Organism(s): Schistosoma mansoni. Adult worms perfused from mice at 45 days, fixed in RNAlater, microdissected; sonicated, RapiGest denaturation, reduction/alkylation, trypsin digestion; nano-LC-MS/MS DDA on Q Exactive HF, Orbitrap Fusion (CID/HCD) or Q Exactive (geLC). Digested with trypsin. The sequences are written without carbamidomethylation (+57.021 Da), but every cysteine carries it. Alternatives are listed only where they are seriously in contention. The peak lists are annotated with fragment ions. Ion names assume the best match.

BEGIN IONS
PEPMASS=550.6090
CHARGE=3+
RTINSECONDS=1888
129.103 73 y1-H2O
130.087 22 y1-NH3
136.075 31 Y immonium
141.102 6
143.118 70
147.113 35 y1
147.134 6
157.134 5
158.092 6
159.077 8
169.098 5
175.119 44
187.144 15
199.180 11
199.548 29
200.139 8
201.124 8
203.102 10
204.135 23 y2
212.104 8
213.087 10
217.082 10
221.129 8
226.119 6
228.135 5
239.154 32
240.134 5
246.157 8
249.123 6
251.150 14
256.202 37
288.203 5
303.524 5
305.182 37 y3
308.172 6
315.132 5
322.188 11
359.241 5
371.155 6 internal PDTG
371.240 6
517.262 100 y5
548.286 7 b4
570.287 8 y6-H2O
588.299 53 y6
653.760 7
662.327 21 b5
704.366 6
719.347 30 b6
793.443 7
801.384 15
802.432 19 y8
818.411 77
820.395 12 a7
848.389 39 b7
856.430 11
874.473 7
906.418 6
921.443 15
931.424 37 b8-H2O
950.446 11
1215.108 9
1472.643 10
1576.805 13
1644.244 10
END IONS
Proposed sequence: YRDINGETIAPDTGK
Conf.: 0.99
Mass error: -0.3 ppm; Explained intensity: 47%; From protein: Protein kinase domain-containing protein (A0A3Q0KTA0); Residues: 115-129; Measured neutral mass: 1648.805 Da; Order taken from the database: Y1-I4, T8-I9, P11-D12